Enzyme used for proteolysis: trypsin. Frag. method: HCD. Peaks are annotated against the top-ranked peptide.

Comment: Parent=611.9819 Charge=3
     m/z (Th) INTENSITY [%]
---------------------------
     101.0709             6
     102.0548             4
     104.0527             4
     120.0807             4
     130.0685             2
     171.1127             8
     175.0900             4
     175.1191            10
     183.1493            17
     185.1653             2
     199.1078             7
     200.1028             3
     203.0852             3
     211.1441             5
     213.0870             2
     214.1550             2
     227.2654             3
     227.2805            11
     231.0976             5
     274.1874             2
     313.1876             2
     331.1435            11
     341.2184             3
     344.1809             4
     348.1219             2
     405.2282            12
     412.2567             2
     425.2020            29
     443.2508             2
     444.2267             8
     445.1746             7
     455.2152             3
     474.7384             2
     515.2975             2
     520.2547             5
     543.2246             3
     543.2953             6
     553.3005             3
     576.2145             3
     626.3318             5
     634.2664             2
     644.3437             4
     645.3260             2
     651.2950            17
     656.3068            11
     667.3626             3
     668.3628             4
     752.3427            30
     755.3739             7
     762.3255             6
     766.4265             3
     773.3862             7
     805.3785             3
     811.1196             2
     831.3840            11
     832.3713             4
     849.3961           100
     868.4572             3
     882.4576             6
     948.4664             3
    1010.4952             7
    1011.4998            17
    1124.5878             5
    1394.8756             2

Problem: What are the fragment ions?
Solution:
175.1191: y1+ +R
274.1874: y2+ +V
405.2282: y3+ +M
520.2547: y4+ +D
651.2950: y5+ +M
752.3427: y6+ +T
849.3961: y7+ +P
425.2020: y7++
948.4664: y8+ +V
474.7384: y8++
203.0852: b2+ +MA
331.1435: b3+ +Q
444.2267: b4+ +L
543.2953: b5+ +V
644.3437: b6+ +T
773.3862: b7+ +E
634.2664: y5-NH3+
831.3840: y7-H2O+
832.3713: y7-NH3+
626.3318: b6-H2O+
755.3739: b7-H2O+
868.4572: b8-H2O+
175.0900: a2+
515.2975: a5+
171.1127: int(PT-CO)
199.1078: int(PT)
200.1028: int(AQ)
213.0870: int(TE-H2O)
231.0976: int(TE)
313.1876: int(AQL)
341.2184: int(QLV)
344.1809: int(TEL)
348.1219: int(TMD)
412.2567: int(AQLV)
443.2508: int(LVTE)
445.1746: int(PTMD)
576.2145: int(PTMDM)
101.0709: immonium Q
102.0548: immonium E
104.0527: immonium M

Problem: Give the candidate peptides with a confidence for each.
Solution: MAQLVTELVPTMDMVR
Posterior probability: 0.99

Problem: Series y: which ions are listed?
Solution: y1, y2, y3, y4, y5, y6, y7 and y8.

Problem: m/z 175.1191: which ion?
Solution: The identity of the m/z 175.1191 peak is y1+: the last residue (R), charge 1+.

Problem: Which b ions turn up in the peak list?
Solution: b2, b3, b4, b5, b6 and b7.